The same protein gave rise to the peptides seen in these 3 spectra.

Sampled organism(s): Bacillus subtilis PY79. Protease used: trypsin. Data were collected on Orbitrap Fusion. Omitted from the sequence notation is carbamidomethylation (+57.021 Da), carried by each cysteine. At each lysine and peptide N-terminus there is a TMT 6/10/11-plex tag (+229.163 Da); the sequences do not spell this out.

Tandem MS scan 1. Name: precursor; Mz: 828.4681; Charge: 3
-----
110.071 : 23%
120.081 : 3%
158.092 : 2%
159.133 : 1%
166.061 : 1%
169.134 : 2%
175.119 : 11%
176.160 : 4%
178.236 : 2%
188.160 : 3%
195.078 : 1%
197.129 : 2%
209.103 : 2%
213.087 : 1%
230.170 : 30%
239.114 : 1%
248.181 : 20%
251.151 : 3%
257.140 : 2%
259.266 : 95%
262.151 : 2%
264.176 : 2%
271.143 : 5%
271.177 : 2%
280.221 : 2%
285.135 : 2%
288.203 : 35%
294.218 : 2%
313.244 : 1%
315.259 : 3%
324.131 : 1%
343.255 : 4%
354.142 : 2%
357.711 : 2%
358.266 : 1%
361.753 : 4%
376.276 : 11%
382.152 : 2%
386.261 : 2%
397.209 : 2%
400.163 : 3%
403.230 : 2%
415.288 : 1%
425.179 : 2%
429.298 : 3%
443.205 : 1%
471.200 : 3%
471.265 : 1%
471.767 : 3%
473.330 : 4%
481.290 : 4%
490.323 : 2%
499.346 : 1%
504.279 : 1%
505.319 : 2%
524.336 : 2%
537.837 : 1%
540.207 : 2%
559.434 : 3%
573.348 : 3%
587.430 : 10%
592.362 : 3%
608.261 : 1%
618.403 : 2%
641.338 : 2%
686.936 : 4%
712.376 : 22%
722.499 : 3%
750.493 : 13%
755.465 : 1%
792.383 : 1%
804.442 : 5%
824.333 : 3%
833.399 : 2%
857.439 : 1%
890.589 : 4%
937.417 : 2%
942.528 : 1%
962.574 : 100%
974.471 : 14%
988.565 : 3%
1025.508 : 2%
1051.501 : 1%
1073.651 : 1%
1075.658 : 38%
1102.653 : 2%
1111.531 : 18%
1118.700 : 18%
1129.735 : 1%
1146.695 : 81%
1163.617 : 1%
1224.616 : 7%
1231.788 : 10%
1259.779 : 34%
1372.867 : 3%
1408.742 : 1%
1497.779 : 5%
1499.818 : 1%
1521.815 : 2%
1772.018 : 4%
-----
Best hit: KYPDLAIIHFDAHTDLR
Assignment confidence: 0.99
Assigned peaks: 110.071: immonium H, 120.081: immonium F, 158.092: y1-NH3, 175.119: y1, 209.103: int AH, 213.087: int PD, 230.170: cleaved tag, 239.114: int HT, 251.151: int IH, 257.140: int HF-CO, 271.177: y2-NH3, 285.135: int HF, 288.203: y2, 294.218: b1++, 324.131: int DAH, 354.142: int HTD, 397.209: int PDLA, 400.163: int HFD, 403.230: y3, 425.179: int DAHT, 471.200: int HFDA, 504.279: y4, 559.434: a1, 587.430: b1, 641.338: y5, 686.936: b8++, 712.376: y6, 722.499: a2, 750.493: b2, 755.465: b9++, 962.574: b4, 974.471: y8, 1075.658: b5, 1111.531: y9, 1118.700: a6, 1146.695: b6, 1224.616: y10, 1231.788: a7, 1259.779: b7, 1372.867: b8, 1408.742: y12, 1521.815: y13, 1772.018: b11

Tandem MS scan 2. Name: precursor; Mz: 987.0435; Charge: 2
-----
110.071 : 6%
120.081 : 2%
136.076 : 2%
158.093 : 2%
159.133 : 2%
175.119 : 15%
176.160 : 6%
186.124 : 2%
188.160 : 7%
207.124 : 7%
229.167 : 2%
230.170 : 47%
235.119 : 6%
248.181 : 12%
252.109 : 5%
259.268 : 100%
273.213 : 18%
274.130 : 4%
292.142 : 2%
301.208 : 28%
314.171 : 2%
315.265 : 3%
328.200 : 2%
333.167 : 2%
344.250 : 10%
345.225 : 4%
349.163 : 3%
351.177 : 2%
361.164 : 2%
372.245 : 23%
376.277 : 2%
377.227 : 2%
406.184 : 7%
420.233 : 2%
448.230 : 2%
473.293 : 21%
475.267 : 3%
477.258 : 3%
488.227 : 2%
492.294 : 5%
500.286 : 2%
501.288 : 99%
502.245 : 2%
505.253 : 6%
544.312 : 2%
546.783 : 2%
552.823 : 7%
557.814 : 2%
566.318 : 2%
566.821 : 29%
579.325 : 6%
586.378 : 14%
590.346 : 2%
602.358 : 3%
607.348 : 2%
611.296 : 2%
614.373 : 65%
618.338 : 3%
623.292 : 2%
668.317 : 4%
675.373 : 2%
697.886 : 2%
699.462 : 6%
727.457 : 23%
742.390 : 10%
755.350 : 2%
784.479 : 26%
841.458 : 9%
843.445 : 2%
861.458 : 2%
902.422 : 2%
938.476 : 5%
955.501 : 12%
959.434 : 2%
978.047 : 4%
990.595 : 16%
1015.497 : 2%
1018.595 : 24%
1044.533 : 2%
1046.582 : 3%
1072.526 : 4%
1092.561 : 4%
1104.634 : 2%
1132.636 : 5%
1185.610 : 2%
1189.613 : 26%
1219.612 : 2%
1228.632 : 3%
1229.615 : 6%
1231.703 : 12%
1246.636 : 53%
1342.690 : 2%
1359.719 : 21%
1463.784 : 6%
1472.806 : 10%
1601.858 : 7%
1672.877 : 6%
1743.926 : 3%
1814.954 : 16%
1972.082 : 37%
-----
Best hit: AAELIGPHNVYSFGIR
Assignment confidence: 0.99
Assigned peaks: 110.071: immonium H, 120.081: immonium F, 136.076: immonium Y, 158.093: y1-NH3, 175.119: y1, 207.124: int PH-CO, 230.170: cleaved tag, 235.119: int PH, 252.109: int HN, 273.213: a1, 292.142: int GPH, 301.208: b1, 314.171: int AEL, 328.200: y3-NH3, 344.250: a2, 345.225: y3, 349.163: int PHN, 351.177: int HNV, 372.245: b2, 406.184: int GPHN, 448.230: int PHNV, 473.293: a3, 475.267: y4-NH3, 492.294: y4, 501.288: b3, 546.783: y9++, 557.814: b9-H2O++, 566.821: b9++, 579.325: y5, 586.378: a4, 607.348: b10-H2O++, 611.296: int PHNVY, 614.373: b4, 697.886: b11++, 699.462: a5, 727.457: b5, 742.390: y6, 784.479: b6, 841.458: y7, 843.445: b14++, 938.476: y8-NH3, 955.501: y8, 978.047: parent-H2O++, 990.595: a8, 1018.595: b8, 1092.561: y9, 1104.634: a9, 1132.636: b9, 1189.613: y10, 1228.632: y11-H2O, 1229.615: y11-NH3, 1231.703: b10, 1246.636: y11, 1342.690: y12-NH3, 1359.719: y12, 1463.784: b12-H2O, 1472.806: y13, 1601.858: y14, 1672.877: y15

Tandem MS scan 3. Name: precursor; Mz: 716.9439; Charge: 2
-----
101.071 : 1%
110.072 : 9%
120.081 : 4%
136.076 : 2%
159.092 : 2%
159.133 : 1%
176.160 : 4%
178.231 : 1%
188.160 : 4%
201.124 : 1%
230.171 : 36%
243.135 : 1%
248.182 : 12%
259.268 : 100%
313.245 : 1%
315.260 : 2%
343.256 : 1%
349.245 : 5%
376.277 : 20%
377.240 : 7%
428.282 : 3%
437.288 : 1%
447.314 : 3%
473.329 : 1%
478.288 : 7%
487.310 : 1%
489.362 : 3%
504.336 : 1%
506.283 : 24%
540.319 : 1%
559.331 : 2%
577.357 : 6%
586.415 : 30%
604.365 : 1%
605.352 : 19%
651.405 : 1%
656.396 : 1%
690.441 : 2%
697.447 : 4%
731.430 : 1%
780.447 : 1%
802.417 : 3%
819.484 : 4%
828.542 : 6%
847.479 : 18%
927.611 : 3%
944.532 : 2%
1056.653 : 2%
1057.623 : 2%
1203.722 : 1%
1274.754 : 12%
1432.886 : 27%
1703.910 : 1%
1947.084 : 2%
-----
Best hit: FEVLEPLK
Assignment confidence: 0.99
Assigned peaks: 120.081: immonium F, 230.171: cleaved tag, 349.245: a1, 376.277: y1, 377.240: b1, 478.288: a2, 489.362: y2, 506.283: b2, 577.357: a3, 586.415: y3, 605.352: b3, 697.447: y4-H2O, 819.484: a5, 828.542: y5, 847.479: b5, 927.611: y6, 944.532: b6, 1056.653: y7, 1057.623: b7, 1432.886: parent

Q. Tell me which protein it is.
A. Agmatinase (speB, P70999).

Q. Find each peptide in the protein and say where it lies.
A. KYPDLAIIHFDAHTDLR (125-141), AAELIGPHNVYSFGIR (158-173), FEVLEPLK (193-200).

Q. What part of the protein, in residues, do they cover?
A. Sequence coverage is 14% (41 of 290 residues).